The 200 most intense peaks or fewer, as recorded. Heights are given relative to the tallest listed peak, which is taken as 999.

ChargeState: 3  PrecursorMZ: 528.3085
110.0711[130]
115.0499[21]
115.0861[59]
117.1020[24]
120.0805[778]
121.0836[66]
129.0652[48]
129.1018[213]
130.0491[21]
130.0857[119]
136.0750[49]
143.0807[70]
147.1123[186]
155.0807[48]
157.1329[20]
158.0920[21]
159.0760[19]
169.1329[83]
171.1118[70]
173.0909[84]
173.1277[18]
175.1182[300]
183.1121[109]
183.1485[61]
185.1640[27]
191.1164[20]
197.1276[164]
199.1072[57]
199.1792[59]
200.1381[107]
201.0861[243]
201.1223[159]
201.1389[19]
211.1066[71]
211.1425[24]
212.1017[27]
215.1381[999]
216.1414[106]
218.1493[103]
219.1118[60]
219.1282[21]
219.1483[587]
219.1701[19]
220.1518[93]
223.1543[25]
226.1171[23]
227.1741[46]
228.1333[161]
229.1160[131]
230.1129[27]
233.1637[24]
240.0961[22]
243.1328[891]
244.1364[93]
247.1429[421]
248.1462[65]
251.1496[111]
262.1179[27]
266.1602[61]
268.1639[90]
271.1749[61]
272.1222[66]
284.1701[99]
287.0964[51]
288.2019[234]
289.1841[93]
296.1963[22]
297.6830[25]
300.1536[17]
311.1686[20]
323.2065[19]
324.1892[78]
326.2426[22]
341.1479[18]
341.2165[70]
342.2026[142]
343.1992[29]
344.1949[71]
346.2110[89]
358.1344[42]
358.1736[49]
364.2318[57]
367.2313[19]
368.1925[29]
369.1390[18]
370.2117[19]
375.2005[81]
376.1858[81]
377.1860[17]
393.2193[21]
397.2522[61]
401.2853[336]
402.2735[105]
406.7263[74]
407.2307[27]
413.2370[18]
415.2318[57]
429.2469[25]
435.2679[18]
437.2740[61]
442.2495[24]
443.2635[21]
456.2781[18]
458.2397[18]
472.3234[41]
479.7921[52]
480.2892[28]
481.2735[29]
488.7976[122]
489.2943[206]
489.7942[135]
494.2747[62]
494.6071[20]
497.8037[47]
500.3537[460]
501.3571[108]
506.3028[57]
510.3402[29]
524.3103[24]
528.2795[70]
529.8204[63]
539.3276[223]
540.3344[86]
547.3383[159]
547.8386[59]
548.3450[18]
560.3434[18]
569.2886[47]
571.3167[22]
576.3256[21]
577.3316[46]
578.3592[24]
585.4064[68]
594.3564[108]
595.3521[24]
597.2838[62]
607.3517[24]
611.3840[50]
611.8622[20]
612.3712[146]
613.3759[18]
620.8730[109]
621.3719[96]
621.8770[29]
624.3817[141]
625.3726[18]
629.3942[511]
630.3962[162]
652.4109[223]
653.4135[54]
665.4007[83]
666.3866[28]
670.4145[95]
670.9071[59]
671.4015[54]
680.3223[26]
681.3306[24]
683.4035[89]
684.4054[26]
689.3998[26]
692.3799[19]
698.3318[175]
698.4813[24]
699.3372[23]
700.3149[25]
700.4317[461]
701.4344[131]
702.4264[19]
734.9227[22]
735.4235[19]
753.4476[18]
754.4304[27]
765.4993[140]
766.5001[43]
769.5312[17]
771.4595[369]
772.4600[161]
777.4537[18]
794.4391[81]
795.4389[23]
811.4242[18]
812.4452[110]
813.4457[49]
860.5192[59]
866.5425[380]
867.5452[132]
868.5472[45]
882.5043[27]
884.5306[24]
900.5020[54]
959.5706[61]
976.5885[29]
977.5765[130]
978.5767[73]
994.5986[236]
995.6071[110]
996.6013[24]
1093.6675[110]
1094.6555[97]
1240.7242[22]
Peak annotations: {"110.0711": "Imm-H", "115.0861": "internal AA-CO", "120.0805": "Imm-F", "121.0836": "Imm-F 13C", "129.1018": "y1-H2O", "130.0857": "y1-NH3", "143.0807": "internal AA", "147.1123": "y1", "199.1792": "internal LL-CO", "200.1381": "y2-H2O", "201.1223": "y2-NH3", "201.1389": "y2-H2O 13C", "211.1066": "internal EV-H2O", "212.1017": "internal QT-H2O", "215.1381": "a2", "216.1414": "a2 13C", "218.1493": "y2", "219.1483": "internal VF-CO", "220.1518": "internal VF-CO 13C", "223.1543": "internal LH-CO", "227.1741": "internal LL", "229.1160": "internal EV", "230.1129": "internal QT", "243.1328": "b2", "244.1364": "b2 13C", "247.1429": "internal VF", "248.1462": "internal VF 13C", "251.1496": "internal LH", "271.1749": "y3-H2O", "289.1841": "y3", "324.1892": "b3-H2O", "342.2026": "b3", "343.1992": "internal QTL", "346.2110": "internal VFV", "358.1736": "internal EVF-H2O", "364.2318": "internal LLH", "375.2005": "internal FVQ", "376.1858": "internal EVF", "377.1860": "internal EVF 13C", "402.2735": "y4", "435.2679": "internal LHLA", "456.2781": "internal QTLL", "488.7976": "y9-H2O^2+", "489.2943": "y9-NH3^2+", "489.7942": "y9-NH3^2+ 13C", "497.8037": "y9^2+", "539.3276": "y5", "540.3344": "y5 13C", "547.3383": "y10^2+", "547.8386": "y10^2+ 13C", "548.3450": "y10^2+ 13C2", "611.8622": "y11-H2O^2+", "620.8730": "y11^2+", "621.3719": "y11^2+ 13C", "621.8770": "y11^2+ 13C2", "652.4109": "y6", "653.4135": "y6 13C", "734.9227": "y13^2+", "735.4235": "y13^2+ 13C", "765.4993": "y7", "766.5001": "y7 13C", "866.5425": "y8", "867.5452": "y8 13C", "868.5472": "y8 13C2", "976.5885": "y9-H2O", "977.5765": "y9-NH3", "978.5767": "y9-NH3 13C", "994.5986": "y9", "995.6071": "y9 13C", "1093.6675": "y10"}
Candidates, best first:
1) IEVFVQTLLHLAAK with an M+1 precursor, good
Formula: C75H124N18O19
Monoisotopic mass: 1580.9290 Da
Explained intensity: 52%
Species: Homo sapiens
Precursor neutral mass: 1581.904 Da (M+1 peak)
Order taken from the database: none
Another precursor seems to contribute: QVLLSAAEAAEVILR, 3+, precursor 528.31. Ions: y1 175.1182, b2 228.1333, y2 288.2019, b3 341.2165, y3 401.2853, y4 500.3537, b6 612.3712, y5 629.3942, b7 683.4035, y6 700.4317, b8 812.4452

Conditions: Organism of origin: Homo sapiens. Experimental condition: material: glioblastoma cell line cells. Fragmentation used: HCD.